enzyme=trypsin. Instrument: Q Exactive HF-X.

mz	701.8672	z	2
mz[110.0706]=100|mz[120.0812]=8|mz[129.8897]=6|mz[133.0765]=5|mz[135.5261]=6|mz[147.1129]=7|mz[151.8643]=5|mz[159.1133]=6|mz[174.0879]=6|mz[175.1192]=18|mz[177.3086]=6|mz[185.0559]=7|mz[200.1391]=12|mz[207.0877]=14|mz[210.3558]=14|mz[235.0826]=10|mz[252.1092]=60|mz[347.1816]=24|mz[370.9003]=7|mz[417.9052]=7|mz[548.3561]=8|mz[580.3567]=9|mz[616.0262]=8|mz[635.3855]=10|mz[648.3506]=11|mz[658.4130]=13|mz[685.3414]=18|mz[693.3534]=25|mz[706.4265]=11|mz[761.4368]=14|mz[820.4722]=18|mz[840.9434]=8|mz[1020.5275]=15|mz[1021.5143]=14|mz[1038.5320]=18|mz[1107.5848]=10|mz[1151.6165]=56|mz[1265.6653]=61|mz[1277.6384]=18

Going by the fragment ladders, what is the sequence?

Taking the precursor at m/z 701.8672 with its charge of 2+, we get a neutral mass of 1401.720 Da.

For the y series, read from the C-terminus and start from water plus a proton (19.018):
y1 175.1192: +156.1014 = R
y 548.3561: +373.2369 = an unread stretch
y 635.3855: +87.0294 = S
y 706.4265: +71.0410 = A
y 820.4722: +114.0457 = N
y 1038.5320: +218.0598 = tentatively A + M(+15.99), or M + S, order unknown
y 1151.6165: +113.0845 = L/I
y 1265.6653: +114.0488 = N
MH+ exceeds the last y ion by 137.06, corresponding to H

Result: HNL[gap 218.0598]NAS[gap 373.2369]R, incomplete where a mass is shown. Each L may be isoleucine.

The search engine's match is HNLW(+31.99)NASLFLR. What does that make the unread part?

- W(+31.99): calculated 218.069, observed 218.0598
- LFL: calculated 373.237, observed 373.2369
Peptide mass: 1401.715 Da (calculated).

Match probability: 0.90
Annotation: 175.1192 [y1], 548.3561 [y4], 635.3855 [y5], 706.4265 [y6], 820.4722 [y7], 1038.5320 [y8], 1151.6165 [y9], 1265.6653 [y10], 252.1092 [b2], 1020.5275 [y8-H2O], 1021.5143 [y8-NH3], 235.0826 [b2-NH3], 347.1816 [b3-H2O], 693.3534 [precursor-NH3^2+], 110.0706 [H immonium], 120.0812 [F immonium]